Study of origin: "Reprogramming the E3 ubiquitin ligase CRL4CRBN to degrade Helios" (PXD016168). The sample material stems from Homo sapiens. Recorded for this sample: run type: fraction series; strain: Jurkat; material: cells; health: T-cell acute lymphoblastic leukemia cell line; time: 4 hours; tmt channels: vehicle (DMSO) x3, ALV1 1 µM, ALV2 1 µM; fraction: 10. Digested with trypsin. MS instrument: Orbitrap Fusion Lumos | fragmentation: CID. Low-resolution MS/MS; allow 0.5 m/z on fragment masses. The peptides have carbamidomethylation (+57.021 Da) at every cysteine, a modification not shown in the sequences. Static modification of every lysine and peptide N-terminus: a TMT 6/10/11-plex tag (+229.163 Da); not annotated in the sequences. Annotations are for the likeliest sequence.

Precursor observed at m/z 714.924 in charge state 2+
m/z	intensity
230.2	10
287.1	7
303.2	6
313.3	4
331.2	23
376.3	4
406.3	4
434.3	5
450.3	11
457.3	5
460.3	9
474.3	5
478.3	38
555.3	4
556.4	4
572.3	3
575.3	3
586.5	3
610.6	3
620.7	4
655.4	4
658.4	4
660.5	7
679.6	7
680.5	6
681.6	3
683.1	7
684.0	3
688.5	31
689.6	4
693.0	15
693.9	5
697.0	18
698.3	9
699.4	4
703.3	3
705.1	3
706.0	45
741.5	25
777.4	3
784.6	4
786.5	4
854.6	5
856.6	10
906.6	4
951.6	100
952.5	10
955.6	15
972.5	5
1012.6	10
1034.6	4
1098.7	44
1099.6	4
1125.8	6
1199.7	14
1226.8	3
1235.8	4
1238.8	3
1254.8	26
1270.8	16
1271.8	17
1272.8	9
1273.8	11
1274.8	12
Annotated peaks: y4+ 474.3; y7+ +PAV 741.5; y8+ +L 854.6; y9+ +P 951.6; y10+ +F 1098.7; b1+ +T 331.2; b2+ +F 478.3; b3+ +P 575.3; b4+ +L 688.5; b6+ +PA 856.6; b7+ +V 955.6; b8+ +G 1012.6; b9+ +L 1125.8; b10+ +E 1254.8; y4-NH3+ 457.3; y5-H2O+ 555.3; b2-H2O+ 460.3; a1+ 303.2; a2+ 450.3; a4+ 660.5; a10+ 1226.8; precursor-H2O++ 706.0; b4+ isotope 689.6; y9+ isotope 952.5; y10+ isotope 1099.6
First choice: TFPLPAVGLER (high, 99%)
Modified residues: only the fixed ones; Matched intensity: 64%; Backbone bonds with an ion: 9 of 10; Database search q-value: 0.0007; Protein match: Mitochondrial nucleoid-associated protein 1 (MTNAP1, Q9BSJ5); Location: 92-102; Protein's organism: Homo sapiens; Measured neutral mass: 1427.833 Da; Residues whose order the peaks leave open: P5-A6